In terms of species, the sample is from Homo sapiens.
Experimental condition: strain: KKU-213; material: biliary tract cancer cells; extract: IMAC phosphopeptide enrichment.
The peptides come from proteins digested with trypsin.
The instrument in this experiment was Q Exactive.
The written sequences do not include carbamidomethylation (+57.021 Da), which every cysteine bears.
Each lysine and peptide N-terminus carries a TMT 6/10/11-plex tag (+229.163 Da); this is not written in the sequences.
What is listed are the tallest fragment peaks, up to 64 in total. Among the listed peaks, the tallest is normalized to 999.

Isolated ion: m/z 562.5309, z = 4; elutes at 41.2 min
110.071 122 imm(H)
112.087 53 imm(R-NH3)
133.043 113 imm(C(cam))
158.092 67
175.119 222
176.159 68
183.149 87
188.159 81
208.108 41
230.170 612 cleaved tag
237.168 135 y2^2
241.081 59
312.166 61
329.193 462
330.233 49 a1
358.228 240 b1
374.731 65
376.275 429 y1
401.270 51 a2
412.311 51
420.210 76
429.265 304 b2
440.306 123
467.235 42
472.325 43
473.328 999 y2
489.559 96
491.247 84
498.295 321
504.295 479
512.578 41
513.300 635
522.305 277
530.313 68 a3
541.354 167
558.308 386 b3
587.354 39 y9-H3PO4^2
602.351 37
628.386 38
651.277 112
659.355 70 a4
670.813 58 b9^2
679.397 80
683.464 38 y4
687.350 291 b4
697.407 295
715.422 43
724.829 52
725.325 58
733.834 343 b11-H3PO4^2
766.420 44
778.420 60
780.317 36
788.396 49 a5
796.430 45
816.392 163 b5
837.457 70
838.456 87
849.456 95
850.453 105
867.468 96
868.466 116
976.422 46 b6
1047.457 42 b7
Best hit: QAEEECAHRGS(+79.97)PLPK [0.99]
PTMs: phosphorylation on S11 | Precursor error: +1.1 ppm | Share of listed intensity explained: 48% | Cleavages seen: 11 of 14 | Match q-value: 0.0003 | Protein's organism: Homo sapiens